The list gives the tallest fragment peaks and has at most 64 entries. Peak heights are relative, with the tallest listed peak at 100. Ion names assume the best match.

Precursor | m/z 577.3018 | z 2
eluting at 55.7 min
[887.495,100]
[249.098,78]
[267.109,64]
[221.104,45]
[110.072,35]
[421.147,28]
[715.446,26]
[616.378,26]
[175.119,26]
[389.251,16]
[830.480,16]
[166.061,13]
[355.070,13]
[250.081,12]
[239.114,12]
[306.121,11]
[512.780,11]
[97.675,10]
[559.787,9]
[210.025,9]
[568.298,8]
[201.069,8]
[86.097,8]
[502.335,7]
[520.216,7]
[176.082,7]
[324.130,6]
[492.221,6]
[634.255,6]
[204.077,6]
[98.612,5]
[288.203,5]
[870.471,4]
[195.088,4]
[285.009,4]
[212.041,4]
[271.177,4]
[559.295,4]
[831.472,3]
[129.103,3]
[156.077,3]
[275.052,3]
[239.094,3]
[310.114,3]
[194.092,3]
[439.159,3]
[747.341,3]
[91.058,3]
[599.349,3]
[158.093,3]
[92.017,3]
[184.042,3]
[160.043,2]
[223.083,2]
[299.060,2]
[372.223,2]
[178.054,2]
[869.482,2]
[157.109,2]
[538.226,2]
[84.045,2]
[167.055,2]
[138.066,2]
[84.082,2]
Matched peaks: 175.119 -> y1 +R; 288.203 -> y2 +L; 389.251 -> y3 +T; 502.335 -> y4 +I; 616.378 -> y5 +N; 715.446 -> y6 +V; 830.480 -> y7 +D; 887.495 -> y8 +G; 512.780 -> y9^2+ +H; 267.109 -> b2 +EH; 324.130 -> b3 +G; 439.159 -> b4 +D; 538.226 -> b5 +V; 157.109 -> y1-H2O; 158.093 -> y1-NH3; 271.177 -> y2-NH3; 372.223 -> y3-NH3; 599.349 -> y5-NH3; 869.482 -> y8-H2O; 870.471 -> y8-NH3; 249.098 -> b2-H2O; 306.121 -> b3-H2O; 421.147 -> b4-H2O; 520.216 -> b5-H2O; 634.255 -> b6-H2O; 747.341 -> b7-H2O; 239.114 -> a2; 568.298 -> precursor-H2O^2+; 195.088 -> int(HG); 310.114 -> int(HGD); 84.045 -> imm. E-H2O; 86.097 -> imm. L/I; 110.072 -> imm. H
Putative peptide: EHGDVNITLR
Confidence in the match: 99%
Alternative assignments: none
PTMs: none
Elemental formula: C48H80N16O17
Theoretical neutral mass: 1152.5887 Da
Precursor mass error: +0.3 ppm
Intensity explained: 73%
Taxon: Leishmania tarentolae
Order taken from the database: none

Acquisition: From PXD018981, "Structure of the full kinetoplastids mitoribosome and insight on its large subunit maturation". Species listed for the study: Leishmania tarentolae and Trypanosoma cruzi cruzi. Digestion was done with trypsin. Note that the data were acquired on Q Exactive with HCD fragmentation.